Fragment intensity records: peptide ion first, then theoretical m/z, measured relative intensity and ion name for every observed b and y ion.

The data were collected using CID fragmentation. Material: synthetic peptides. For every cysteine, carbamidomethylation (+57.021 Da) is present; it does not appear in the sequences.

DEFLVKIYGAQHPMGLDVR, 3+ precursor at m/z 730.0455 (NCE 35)
245.077	24	b2
274.187	304	y2
280.164	1	y5^2
389.214	18	y3
392.145	42	b3
394.210	11	y7^2
423.242	1	b7^2
502.298	16	y4
505.229	42	b4
526.769	5	y9^2
533.284	10	b9^2
559.320	24	y5
562.287	6	y10^2
590.798	20	y11^2
604.298	45	b5
672.330	61	y12^2
690.360	26	y6
701.362	182	b12^2
749.888	8	b13^2
787.413	167	y7
792.919	130	y14^2
815.408	17	b14^2
842.454	76	y15^2
843.919	39	b15^2
845.477	41	b7
898.996	22	y16^2
900.461	74	b16^2
924.472	23	y8
957.975	999	b17^2
972.530	37	y17^2
1008.540	42	b8
1052.531	71	y9
1065.562	6	b9
1123.568	3	y10
1136.599	9	b10
1180.589	2	y11
1264.657	29	b11
1401.716	25	b12

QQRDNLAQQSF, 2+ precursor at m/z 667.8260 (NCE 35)
253.118	233	y2
257.124	93	b2
378.193	7	b6^2
381.177	378	y3
413.226	93	b3
413.712	93	b7^2
477.741	157	b8^2
509.235	344	y4
528.253	194	b4
539.767	16	y9^2
541.771	661	b9^2
580.273	352	y5
585.286	999	b10^2
642.295	192	b5
693.357	63	y6
755.379	509	b6
807.400	94	y7
826.417	683	b7
922.427	38	y8
954.475	652	b8
1078.528	104	y9
1082.534	98	b9
1206.586	2	y10

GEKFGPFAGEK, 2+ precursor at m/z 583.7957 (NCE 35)
187.071	11	b2
260.132	3	b5^2
276.145	18	y5^2
276.155	18	y2
315.166	65	b3
333.177	60	y3
353.182	1	y7^2
382.192	1	b7^2
404.214	49	y4
446.222	4	b9^2
462.235	322	b4
490.764	743	y9^2
510.743	3	b10^2
519.256	91	b5
551.282	24	y5
555.285	36	y10^2
616.309	2	b6
648.335	226	y6
705.357	836	y7
763.377	19	b7
834.414	87	b8
852.425	999	y8
891.436	14	b9
980.520	72	y9
1020.479	73	b10
1109.563	1	y10

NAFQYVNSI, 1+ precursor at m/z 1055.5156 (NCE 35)
333.156	45	b3
333.177	45	y3
432.245	22	y4
461.214	71	b4
595.309	190	y5
624.278	387	b5
723.346	999	b6
723.367	999	y6
837.389	272	b7
870.436	125	y7
924.421	718	b8
941.473	23	y8

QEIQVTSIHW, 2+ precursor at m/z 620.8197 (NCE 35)
205.097	166	y1
258.108	107	b2
322.164	21	y5^2
342.156	424	y2
371.193	141	b3
435.727	67	y7^2
455.240	112	y3
492.269	206	y8^2
499.251	84	b4
518.775	550	b9^2
542.272	691	y4
556.790	58	y9^2
598.320	504	b5
643.320	999	y5
699.367	98	b6
742.388	539	y6
786.399	17	b7
870.447	272	y7
899.483	55	b8
983.531	188	y8
1036.542	471	b9
1112.573	36	y9

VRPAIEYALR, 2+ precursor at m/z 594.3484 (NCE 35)
175.119	25	y1
256.177	165	b2
269.179	1	b5^2
288.203	9	y2
326.177	2	y5^2
333.700	3	b6^2
353.230	4	b3
359.240	11	y3
415.232	20	b7^2
424.267	8	b4
450.751	32	b8^2
466.764	113	y8^2
507.293	6	b9^2
522.303	219	y4
537.351	36	b5
544.814	68	y9^2
651.346	45	y5
666.393	212	b6
764.430	63	y6
829.457	40	b7
835.467	41	y7
900.494	113	b8
932.520	999	y8
1013.578	161	b9
1088.621	1	y9

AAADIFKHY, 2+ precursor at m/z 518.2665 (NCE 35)
143.081	1	b2
182.081	88	y1
214.119	57	b3
319.140	247	y2
329.146	191	b4
354.197	73	y5^2
411.711	104	y6^2
427.730	211	b8^2
442.230	126	b5
447.229	999	y7^2
447.235	999	y3
482.748	276	y8^2
589.298	68	b6
594.303	384	y4
707.388	247	y5
717.393	41	b7
822.414	220	y6
854.452	38	b8
893.452	227	y7
964.489	8	y8